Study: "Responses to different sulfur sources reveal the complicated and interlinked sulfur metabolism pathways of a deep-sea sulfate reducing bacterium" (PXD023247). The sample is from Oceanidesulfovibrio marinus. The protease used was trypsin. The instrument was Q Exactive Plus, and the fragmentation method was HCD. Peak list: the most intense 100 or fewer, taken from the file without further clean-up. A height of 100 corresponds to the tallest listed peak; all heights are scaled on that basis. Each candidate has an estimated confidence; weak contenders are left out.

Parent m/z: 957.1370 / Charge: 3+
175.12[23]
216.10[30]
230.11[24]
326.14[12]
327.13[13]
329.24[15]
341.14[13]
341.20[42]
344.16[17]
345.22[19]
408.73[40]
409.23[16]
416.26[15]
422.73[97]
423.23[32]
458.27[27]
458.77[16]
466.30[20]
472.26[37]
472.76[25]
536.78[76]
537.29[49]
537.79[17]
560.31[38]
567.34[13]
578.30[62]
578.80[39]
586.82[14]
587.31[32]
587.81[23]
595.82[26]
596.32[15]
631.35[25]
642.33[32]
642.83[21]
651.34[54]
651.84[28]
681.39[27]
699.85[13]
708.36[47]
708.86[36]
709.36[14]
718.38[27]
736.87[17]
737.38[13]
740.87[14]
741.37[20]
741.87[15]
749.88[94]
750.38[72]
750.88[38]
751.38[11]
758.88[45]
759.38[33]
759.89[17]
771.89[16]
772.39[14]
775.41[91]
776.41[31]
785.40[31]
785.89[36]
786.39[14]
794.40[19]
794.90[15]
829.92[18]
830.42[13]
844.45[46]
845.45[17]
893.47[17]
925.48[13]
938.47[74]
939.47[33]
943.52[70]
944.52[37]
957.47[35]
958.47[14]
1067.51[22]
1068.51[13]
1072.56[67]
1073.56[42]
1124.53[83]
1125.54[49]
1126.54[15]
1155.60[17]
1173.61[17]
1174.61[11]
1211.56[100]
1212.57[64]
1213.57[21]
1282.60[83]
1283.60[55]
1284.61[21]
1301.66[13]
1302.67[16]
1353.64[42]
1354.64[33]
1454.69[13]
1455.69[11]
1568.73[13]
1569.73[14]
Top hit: [TMT6plex]-VHTNYVETQNTAASGEYGSAGSAGLR
Probability correct: 0.99
Also possible: n/a
Modified residues: a TMT 6/10/11-plex tag on the N-terminus
Formula: C118[13C]4H190N35[15N]O44
Theoretical neutral mass: 2868.3841 Da
Precursor mass error: +1.8 ppm
Matched intensity: 88%
Precursor neutral mass: 2868.389 Da
Order not fixed by the main ion series: G21-S22, G24-L25
Identified fragments: 1211.56: y13 | 422.73: b5++ | 749.88: b11-H2O++ | 775.41: y9 | 1282.60: y14 | 1124.53: y12 | 536.78: b7++ | 938.47: y10 | 750.38: b11-H2O++ isotope | 943.52: b6 | 1072.56: b7 | 1212.57: y13 isotope | 578.30: b8-H2O++ | 1283.60: y14 isotope | 651.34: b9++ | 1125.54: y12 isotope | 537.29: b7++ isotope | 708.36: b10++ | 844.45: b5 | 758.88: b11++ | 1353.64: y15 | 1073.56: b7 isotope | 341.20: b4++ | 578.80: b8-H2O++ isotope | 560.31: y6 | 750.88: b11-H2O++ 2nd isotope | 472.26: b6++ | 944.52: b6 isotope | 785.89: b12-NH3++ | 708.86: b10++ isotope | 759.38: b11++ isotope | 1354.64: y15 isotope | 939.47: y10 isotope | 642.33: b9-H2O++ | 423.23: b5++ isotope | 587.31: b8++ | 776.41: y9 isotope | 785.40: b12-H2O++ | 216.10: TN internal | 651.84: b9++ isotope | 718.38: y8 | 681.39: b4 | 631.35: y7 | 472.76: b6++ isotope | 230.11: TQ internal | 587.81: b8++ isotope | 175.12: y1 | 1067.51: y11 | 642.83: b9-H2O++ isotope | 1213.57: y13 2nd isotope | 1284.61: y14 2nd isotope | 466.30: b2 | 794.40: b12++ | 345.22: y3 | 829.92: b13++ | 344.16: TQN internal | 1173.61: b8 | 845.45: b5 isotope | 1155.60: b8-H2O | 537.79: b7++ 2nd isotope | 759.89: b11++ 2nd isotope | 1302.67: b9 isotope | 1126.54: y12 2nd isotope | 329.24: b1 | 416.26: y4 | 794.90: b12++ isotope | 1569.73: y17 isotope | 786.39: b12-NH3++ isotope | 709.36: b10++ 2nd isotope | 1454.69: y16 | 1301.66: b9 | 1068.51: y11 isotope | 1568.73: y17 | 699.85: b10-NH3++ | 567.34: b3 | 830.42: b13++ isotope | 326.14: TQN-H2O internal | 751.38: b11-H2O++ 3rd isotope | 1455.69: y16 isotope | 1174.61: b8 isotope